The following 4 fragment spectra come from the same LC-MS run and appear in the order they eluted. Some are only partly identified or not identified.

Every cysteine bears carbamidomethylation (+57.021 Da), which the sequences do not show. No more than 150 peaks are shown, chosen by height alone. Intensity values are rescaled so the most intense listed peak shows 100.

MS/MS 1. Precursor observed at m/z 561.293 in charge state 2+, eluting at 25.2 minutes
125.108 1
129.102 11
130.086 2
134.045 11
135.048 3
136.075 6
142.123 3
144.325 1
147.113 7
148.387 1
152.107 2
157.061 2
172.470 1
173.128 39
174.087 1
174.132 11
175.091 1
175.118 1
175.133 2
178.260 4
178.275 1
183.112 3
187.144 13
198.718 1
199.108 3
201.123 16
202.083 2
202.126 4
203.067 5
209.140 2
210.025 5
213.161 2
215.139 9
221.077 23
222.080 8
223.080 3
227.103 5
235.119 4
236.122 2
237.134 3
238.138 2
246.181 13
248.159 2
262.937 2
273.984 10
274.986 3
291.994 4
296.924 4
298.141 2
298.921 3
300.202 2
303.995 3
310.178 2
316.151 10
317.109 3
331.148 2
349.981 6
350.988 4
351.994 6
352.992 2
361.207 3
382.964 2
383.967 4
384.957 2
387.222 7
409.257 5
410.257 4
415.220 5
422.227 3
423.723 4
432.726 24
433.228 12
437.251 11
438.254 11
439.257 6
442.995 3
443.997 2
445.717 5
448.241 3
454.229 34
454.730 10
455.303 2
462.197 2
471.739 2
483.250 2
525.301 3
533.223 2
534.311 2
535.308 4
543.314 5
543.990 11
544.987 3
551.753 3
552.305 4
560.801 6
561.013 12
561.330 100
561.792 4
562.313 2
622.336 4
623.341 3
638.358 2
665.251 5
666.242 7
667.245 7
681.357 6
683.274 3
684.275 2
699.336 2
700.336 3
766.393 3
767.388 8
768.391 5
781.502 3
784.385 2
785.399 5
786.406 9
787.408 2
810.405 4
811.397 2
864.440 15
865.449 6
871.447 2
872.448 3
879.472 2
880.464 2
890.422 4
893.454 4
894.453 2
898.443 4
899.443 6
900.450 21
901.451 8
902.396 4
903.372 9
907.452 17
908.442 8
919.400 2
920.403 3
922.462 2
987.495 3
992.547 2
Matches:
  ITPEEAK(carb)YK	good
Theoretical neutral mass: 1120.5764 Da
Explained intensity: 15%
Measured neutral mass: 1120.571 Da
Marked peaks: {"129.102": "y1-H2O", "130.086": "y1-NH3", "136.075": "imm(Y)", "147.113": "y1", "187.144": "a2", "215.139": "b2", "310.178": "y2", "445.717": "y7-NH3++", "454.229": "y7++", "454.730": "y7++ M+1", "681.357": "y5", "810.405": "y6", "890.422": "y7-NH3", "907.452": "y7"}

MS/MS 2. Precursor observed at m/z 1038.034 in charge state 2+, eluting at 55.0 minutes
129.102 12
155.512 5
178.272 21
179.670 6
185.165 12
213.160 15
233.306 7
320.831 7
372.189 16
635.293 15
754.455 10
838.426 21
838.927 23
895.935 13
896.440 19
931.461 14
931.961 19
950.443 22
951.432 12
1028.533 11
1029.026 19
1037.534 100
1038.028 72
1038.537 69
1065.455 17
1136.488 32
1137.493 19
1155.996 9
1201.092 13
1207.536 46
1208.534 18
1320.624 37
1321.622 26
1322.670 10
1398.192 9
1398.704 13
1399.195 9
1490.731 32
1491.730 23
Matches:
  IVAN(deam)GKGILAADESVGTMGNR isolated at M+1	good
Theoretical neutral mass: 2073.0525 Da
Explained intensity: 85%
Protein: Fructose-bisphosphate aldolase B (Aldob, Q91Y97)
Protein's organism: Mus musculus
Measured neutral mass: 2074.053 Da (M+1 peak)
Marked peaks: {"185.165": "a2", "213.160": "b2", "372.189": "internal AN(deam)GK", "635.293": "y6", "754.455": "b8", "838.426": "y17++", "838.927": "y17++ M+1", "895.935": "y18++", "896.440": "y18++ M+1", "931.461": "y19++", "931.961": "y19++ M+1", "950.443": "y9", "1028.533": "precursor-H2O++", "1029.026": "precursor-NH3++", "1037.534": "precursor++", "1038.028": "precursor++ M+1", "1038.537": "precursor++ M+2", "1065.455": "y10", "1136.488": "y11", "1137.493": "y11 M+1", "1207.536": "y12", "1208.534": "y12 M+1", "1320.624": "y13", "1321.622": "y13 M+1", "1322.670": "b14-H2O", "1490.731": "y15", "1491.730": "y15 M+1"}

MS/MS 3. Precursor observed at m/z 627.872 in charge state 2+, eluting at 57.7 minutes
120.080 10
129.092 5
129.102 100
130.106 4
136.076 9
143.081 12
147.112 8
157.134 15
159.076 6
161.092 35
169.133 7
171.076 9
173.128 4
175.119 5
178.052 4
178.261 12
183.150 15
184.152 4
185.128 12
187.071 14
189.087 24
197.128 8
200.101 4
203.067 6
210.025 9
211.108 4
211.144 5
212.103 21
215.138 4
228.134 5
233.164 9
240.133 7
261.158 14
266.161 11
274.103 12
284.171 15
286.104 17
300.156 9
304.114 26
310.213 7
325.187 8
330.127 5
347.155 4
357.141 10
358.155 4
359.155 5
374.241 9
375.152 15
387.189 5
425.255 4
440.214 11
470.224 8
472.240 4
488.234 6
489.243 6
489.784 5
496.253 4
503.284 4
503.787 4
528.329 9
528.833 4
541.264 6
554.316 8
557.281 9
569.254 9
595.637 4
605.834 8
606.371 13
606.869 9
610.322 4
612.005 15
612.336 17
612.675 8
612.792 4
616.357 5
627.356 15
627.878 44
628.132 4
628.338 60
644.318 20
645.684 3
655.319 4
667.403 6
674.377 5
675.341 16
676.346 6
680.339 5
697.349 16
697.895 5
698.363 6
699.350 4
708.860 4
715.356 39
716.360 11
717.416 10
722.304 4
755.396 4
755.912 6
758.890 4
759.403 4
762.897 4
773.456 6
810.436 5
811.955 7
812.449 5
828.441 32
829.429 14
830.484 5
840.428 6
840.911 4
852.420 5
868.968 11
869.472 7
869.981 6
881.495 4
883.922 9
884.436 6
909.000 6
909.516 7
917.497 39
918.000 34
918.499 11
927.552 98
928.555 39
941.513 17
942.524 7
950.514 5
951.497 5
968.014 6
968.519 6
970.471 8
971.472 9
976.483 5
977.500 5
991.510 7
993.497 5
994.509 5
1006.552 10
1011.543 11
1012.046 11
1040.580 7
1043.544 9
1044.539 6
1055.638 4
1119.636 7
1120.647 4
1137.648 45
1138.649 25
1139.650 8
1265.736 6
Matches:
  (carb)-GVKPITLELGGK	speculative
  GVK(carb)PITLELGGK	speculative
Measured neutral mass: 1253.729 Da
Marked peaks for the leading candidate: {"129.102": "y1-H2O", "130.106": "y1-H2O M+1", "147.112": "y1", "200.101": "b2", "261.158": "y3", "374.241": "y4", "425.255": "b4", "503.284": "y5", "528.329": "y10++", "528.833": "y10++ M+1", "616.357": "y6", "627.878": "precursor++", "717.416": "y7", "830.484": "y8", "881.495": "b8", "927.552": "y9", "928.555": "y9 M+1", "1055.638": "y10"}

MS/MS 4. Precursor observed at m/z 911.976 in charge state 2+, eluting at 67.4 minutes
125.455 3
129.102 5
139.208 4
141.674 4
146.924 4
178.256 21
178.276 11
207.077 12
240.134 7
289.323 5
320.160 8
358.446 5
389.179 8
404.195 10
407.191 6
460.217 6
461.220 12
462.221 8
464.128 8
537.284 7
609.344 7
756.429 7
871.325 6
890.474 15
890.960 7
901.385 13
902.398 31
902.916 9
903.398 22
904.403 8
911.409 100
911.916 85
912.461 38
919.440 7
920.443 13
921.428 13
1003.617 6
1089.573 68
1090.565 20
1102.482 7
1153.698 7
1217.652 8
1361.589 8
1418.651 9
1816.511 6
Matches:
  (carb)-YLSAQKPLLNDSQFR	tentative
Measured neutral mass: 1821.937 Da
Marked peaks: {"207.077": "b1", "320.160": "b2", "389.179": "b3-H2O", "407.191": "b3", "460.217": "b4-H2O", "537.284": "y4", "609.344": "y10++", "1089.573": "y9", "1217.652": "y10"}

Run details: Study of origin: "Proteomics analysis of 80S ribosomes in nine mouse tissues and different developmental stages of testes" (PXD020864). The biological source of the sample is Mus musculus. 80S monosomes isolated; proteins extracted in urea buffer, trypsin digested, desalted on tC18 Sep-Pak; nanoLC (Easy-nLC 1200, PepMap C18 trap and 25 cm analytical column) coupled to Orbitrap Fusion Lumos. The sample: material: liver; time: adult; extract: 80S ribosome (monosome) proteins. The enzyme used for digestion was trypsin. The spectra come from Orbitrap Fusion Lumos, and fragmentation was by HCD.